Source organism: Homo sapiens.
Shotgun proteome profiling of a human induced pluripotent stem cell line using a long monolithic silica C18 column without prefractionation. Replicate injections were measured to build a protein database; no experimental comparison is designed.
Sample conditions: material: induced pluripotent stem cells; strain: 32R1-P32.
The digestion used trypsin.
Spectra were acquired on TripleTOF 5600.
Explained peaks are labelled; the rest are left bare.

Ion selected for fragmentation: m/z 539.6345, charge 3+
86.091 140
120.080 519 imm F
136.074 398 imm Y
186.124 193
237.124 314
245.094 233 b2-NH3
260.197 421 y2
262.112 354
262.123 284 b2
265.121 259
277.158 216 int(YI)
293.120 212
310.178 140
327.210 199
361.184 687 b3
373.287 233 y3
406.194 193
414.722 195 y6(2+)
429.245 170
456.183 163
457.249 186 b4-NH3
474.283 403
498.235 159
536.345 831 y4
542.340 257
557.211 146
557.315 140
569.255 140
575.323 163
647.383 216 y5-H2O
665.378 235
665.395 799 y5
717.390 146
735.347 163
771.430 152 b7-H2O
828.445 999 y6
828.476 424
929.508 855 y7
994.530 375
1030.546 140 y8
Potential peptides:
* FNVLLTTYEYIIK (confidence 99%)
PTMs: none | Theoretical neutral mass: 1615.8861 Da | Error: -2.8 ppm | Backbone bonds with an ion: 9 of 12 | Order taken from the database: F1-N2, I12-K13